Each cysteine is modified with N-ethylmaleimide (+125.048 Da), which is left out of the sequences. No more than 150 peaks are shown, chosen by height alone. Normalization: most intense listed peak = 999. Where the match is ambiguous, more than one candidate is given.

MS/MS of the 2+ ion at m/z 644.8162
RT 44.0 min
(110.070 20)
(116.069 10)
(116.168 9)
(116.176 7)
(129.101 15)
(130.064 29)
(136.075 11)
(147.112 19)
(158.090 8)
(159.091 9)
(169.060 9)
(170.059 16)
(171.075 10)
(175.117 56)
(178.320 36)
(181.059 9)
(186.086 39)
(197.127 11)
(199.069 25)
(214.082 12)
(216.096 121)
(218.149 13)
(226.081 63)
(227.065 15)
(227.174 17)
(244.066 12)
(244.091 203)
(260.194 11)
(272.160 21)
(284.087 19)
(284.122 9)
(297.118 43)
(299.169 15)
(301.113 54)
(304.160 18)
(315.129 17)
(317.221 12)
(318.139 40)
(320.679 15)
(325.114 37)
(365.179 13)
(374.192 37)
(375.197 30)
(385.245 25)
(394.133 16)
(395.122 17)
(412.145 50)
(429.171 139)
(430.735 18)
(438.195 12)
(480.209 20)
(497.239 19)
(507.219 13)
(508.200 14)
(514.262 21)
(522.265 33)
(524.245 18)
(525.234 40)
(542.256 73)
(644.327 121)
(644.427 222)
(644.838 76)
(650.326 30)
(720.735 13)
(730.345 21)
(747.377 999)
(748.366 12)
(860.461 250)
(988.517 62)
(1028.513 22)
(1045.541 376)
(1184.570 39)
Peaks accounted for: 175.12 y1; 304.16 y2; 522.27 y4; 650.33 y5; 747.38 y6; 374.19 y6(2+); 860.46 y7; 430.74 y7(2+); 988.52 y8; 1045.54 y9; 244.09 b2; 301.11 b3; 429.17 b4; 542.26 b5; 158.09 y1-NH3; 730.35 y6-NH3; 1028.51 y9-NH3; 226.08 b2-H2O; 227.07 b2-NH3; 284.09 b3-NH3; 412.15 b4-NH3; 524.25 b5-H2O; 525.23 b5-NH3; 216.10 a2; 514.26 a5; 186.09 int GQ; 297.12 int EGQ-H2O; 299.17 int GQL; 315.13 int EGQ
Hits: {"NEGQLPQFAER": "99%"}
Modified residues: none
Elemental formula: C55H85N17O19
Theoretical neutral mass: 1287.6208 Da
Intensity explained: 72%
Bonds covered: 8 of 10
Neutral mass: 1287.618 Da
Residues the ladder does not order: N1-E2, F8-A9

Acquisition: The study covers Yarrowia lipolytica and Rhodotorula toruloides. Conditions of this sample: strain: IFO0880; material: cells; method: label-free data-dependent acquisition, Orbitrap Fusion Lumos. Peptides were generated by digestion with trypsin. Dissociation method: HCD.